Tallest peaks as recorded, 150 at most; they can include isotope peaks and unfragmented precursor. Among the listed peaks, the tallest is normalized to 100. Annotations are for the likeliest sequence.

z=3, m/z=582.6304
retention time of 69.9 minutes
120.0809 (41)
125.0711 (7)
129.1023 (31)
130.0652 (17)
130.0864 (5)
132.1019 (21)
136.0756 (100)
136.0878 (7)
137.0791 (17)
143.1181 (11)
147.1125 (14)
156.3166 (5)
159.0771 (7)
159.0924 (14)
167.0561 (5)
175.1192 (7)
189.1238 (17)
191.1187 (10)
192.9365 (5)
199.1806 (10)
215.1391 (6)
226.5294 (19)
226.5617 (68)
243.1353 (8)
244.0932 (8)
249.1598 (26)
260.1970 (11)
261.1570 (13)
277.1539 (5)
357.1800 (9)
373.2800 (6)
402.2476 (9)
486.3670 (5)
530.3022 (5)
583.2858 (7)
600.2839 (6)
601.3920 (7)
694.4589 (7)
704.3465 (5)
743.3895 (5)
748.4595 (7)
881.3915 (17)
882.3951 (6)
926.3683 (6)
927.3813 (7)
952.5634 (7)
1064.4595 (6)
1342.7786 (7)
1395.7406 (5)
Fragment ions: 147.11 y1, 260.20 y2, 373.28 y3, 486.37 y4, 601.39 y5, 748.46 y6, 743.39 y13^2, 600.28 b5, 927.38 b8, 129.10 y1-H2O, 130.09 y1-NH3, 120.08 Imm-F
Likeliest peptide: M(+15.99)LHTTPDDAFDIIIK [99%]
Modified residues: oxidation on M1 | Formula: C78H124N18O25S | Precursor error: -0.7 ppm | Cleavages seen: 9 of 14 | Protein: NAD-binding protein (FOMPIDRAFT_1024125, S8E8I2) | Residues: 114-128 | Precursor neutral mass: 1744.869 Da | Order not shown by the fragments: M1-L2, H3-T5, P6-D8

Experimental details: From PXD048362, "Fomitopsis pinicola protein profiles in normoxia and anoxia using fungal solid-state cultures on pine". The sample was sourced from Fomitopsis pinicola. The protease here was trypsin. Measurements were performed with Orbitrap Exploris 480 as the instrument.